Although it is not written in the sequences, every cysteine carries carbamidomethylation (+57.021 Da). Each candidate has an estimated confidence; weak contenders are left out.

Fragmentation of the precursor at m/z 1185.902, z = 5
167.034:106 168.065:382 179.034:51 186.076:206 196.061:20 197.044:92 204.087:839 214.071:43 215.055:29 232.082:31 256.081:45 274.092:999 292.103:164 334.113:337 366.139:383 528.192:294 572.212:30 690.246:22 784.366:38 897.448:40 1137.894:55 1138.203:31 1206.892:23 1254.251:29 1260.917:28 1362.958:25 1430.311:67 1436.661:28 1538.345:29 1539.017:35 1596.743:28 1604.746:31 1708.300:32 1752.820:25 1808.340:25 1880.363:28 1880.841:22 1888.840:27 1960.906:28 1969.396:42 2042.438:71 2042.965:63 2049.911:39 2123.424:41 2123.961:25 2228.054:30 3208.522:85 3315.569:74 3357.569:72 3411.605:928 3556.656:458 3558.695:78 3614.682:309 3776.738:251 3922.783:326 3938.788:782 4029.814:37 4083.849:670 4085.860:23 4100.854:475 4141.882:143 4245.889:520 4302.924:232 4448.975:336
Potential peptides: unknown

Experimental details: The biological material was derived from Carassius carassius. Experimental condition: material: brain; extract: phosphopeptides (TiO2 enrichment). Protease: trypsin. Note that the instrument was Q Exactive.